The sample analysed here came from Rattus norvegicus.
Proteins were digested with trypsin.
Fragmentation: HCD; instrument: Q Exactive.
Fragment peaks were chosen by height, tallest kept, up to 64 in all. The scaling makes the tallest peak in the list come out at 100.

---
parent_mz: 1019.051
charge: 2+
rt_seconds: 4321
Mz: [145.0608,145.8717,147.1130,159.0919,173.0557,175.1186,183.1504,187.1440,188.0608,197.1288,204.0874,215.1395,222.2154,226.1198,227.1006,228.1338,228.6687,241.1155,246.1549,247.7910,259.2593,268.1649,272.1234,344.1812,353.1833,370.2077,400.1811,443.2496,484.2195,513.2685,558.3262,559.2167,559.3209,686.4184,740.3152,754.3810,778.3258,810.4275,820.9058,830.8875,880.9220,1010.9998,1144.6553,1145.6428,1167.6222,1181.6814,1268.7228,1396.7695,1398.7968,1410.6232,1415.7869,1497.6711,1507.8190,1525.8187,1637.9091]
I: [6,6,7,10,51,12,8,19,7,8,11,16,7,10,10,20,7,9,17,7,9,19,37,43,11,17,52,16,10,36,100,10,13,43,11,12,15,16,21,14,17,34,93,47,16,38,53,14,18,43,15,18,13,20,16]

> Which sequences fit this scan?
[Carbamyl]-EVQLQQSGPELVKPGASVK
Match confidence: probable, 90%
Alternative assignments: -

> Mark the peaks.
y1 147.1130
y6 558.3262
y7 686.4184
y12 1181.6814
y13 1268.7228
y14 1396.7695
y16 1637.9091
b1 173.0557
b2 272.1234
b3 400.1811
b4 513.2685
y15-NH3 1507.8190
a1 145.0608
PGA internal 226.1198
QLQ internal 370.2077

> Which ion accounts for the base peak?
At m/z 558.3262 the ion is y6, which denotes the last 6 residues (PGASVK), charge 1+.